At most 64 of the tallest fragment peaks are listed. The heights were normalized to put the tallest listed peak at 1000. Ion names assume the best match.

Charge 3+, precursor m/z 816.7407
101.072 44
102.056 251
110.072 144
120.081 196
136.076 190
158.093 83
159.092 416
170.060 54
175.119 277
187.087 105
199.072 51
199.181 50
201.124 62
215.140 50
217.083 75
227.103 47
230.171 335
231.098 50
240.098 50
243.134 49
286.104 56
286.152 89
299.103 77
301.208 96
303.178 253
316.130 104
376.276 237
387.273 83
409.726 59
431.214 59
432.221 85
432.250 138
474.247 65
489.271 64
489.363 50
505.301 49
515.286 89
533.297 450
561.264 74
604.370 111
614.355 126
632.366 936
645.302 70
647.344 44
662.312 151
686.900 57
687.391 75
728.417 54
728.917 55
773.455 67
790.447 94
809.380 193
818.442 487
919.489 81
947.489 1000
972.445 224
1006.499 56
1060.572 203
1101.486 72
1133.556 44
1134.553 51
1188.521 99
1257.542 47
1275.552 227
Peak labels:
y1+ 175.12
y2+ 303.18
y3+ 432.22
y4+ 561.26
y5+ 662.31
y6+ 809.38
y7+ 972.45
y8+ 1101.49
y9+ 1188.52
y10+ 1275.55
b1+ 301.21
b2+ 432.25
b3+ 533.30
b4+ 632.37
b5+ 818.44
b6+ 947.49
b7+ 1060.57
y1-NH3+ 158.09
y2-NH3+ 286.15
y10-H2O+ 1257.54
b3-H2O+ 515.29
b4-H2O+ 614.36
a3+ 505.30
a4+ 604.37
a5+ 790.45
a6+ 919.49
int(SE-H2O) 199.07
int(TV) 201.12
int(EL-CO) 215.14
int(SE) 217.08
int(TE) 231.10
int(EL) 243.13
int(WE) 316.13
Imm-Q 101.07
Imm-E 102.06
Imm-F 120.08
Imm-Y 136.08
Imm-W 159.09
whole tag 230.17
Candidates, best first: {"[TMT6plex]-AMTVWELISSEYFTEEQR": "99%"}
Mods: a TMT 6/10/11-plex tag on the N-terminus
Formula: C107[13C]4H167N24[15N]O35S
Calculated monoisotopic mass: 2447.1882 Da
Precursor error: +4.9 ppm
Share of listed intensity explained: 81%
Bonds covered: 17 of 17
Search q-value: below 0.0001
Source protein: Plectin (Plec, Q9QXS1)
Residues: 3394-3411
Protein's organism: Mus musculus
Observed mass: 2447.200 Da
Order taken from the database: none

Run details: Sampled organism(s): Mus musculus. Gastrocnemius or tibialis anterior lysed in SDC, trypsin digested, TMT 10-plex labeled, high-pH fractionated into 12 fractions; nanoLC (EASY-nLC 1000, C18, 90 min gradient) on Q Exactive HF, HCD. Sample conditions: material: skeletal muscle. The sample was digested using trypsin. The data come from Q Exactive HF.